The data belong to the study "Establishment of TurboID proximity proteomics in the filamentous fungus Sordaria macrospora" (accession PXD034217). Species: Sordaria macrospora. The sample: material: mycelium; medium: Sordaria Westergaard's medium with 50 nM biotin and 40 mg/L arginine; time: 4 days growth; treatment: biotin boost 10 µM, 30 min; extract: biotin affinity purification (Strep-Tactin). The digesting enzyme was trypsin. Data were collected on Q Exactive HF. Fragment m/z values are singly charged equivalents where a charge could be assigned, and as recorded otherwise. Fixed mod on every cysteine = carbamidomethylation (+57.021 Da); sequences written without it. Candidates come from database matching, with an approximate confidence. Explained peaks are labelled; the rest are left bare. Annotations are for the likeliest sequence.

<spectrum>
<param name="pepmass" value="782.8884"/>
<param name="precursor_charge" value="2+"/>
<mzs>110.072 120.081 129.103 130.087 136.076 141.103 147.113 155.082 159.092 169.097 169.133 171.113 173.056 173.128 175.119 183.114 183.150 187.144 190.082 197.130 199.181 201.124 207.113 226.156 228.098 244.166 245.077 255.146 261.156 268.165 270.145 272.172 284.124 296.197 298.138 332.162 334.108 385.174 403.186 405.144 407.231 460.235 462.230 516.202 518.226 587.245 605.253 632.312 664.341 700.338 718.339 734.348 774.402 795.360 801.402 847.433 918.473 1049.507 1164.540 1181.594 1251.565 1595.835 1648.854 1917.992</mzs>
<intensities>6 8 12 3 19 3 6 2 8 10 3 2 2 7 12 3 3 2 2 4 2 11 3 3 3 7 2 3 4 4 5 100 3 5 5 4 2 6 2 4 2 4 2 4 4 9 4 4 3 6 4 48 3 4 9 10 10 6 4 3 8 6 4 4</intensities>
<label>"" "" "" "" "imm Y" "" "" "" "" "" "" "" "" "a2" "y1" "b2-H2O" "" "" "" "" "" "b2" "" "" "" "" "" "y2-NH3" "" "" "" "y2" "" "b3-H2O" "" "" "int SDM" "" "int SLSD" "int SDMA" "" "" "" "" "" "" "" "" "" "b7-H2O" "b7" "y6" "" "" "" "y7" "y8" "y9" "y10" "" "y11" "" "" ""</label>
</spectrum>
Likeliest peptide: LSLSDMAIPYSDPR
Estimated confidence: 99%
Other possibilities: n/a
Mods: none | Theoretical neutral mass: 1563.7603 Da | Error: +1.2 ppm | Bonds covered: 9 of 13